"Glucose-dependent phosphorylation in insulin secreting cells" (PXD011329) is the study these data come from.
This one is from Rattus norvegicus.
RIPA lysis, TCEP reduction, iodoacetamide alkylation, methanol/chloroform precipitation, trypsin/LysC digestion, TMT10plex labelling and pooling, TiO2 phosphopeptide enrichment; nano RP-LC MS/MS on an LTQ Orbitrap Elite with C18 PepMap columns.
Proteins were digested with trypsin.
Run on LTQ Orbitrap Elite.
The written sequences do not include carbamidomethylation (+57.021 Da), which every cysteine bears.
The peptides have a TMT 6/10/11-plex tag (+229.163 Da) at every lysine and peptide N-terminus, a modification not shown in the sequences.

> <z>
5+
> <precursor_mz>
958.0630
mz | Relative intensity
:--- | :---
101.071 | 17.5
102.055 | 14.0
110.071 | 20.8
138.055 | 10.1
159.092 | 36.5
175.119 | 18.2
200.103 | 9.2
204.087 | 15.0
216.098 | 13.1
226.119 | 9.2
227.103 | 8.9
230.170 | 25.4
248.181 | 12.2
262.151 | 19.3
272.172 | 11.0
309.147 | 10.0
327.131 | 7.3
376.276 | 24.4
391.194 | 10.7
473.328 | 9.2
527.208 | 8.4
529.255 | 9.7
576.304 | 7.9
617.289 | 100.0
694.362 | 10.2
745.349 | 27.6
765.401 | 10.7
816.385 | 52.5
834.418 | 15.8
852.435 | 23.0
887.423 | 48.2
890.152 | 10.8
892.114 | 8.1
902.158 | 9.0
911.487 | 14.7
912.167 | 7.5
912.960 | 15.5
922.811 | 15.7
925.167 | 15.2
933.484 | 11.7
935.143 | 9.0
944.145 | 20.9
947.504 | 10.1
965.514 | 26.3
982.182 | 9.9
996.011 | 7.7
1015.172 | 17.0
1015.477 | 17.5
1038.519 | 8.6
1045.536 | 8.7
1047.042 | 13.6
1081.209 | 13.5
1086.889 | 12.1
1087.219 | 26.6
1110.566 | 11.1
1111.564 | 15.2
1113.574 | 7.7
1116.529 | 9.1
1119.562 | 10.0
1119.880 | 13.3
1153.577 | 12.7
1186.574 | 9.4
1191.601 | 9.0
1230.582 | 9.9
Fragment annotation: {"y(5)+": 617.289, "y(7)+": 816.385, "y(8)+": 887.423, "Imm-W": 159.092, "y(6)+": 745.349, "b(7)+": 965.514, "tag ion": 230.170, "b(6)+": 852.435, "b(21)+++": 944.145, "y(2)+": 262.151, "y(1)+": 175.119, "y(9)+": 1015.477, "Imm-Q": 101.071, "b(6)-H2O+": 834.418, "b(14)++": 912.960, "Imm-E": 102.055, "b(25)+++": 1081.209, "internal SQ": 216.098, "b(5)+": 765.401, "y(3)+": 391.194, "b(4)+": 694.362, "b(7)-H2O+": 947.504, "y(5)++": 309.147, "y(11)+": 1230.582, "internal AQ": 200.103, "internal QP": 226.119, "y(10)+": 1116.529, "internal PE": 227.103, "b(24)+++": 1038.519, "internal PDAQD": 527.208, "b(19)+++": 892.114}
Suggested sequence: TFSEASIWSQQSSRPS(+79.97)LKDGVPDAQDAENTQAAQPEESR, low; TFSEASIWS(+79.97)QQSSRPSLKDGVPDAQDAENTQAAQPEESR, very low; TFSEASIWSQQSS(+79.97)RPSLKDGVPDAQDAENTQAAQPEESR, very low; TFSEASIWSQQS(+79.97)SRPSLKDGVPDAQDAENTQAAQPEESR, very low
The doubt is over which residue is modified.
Protein's organism: Rattus norvegicus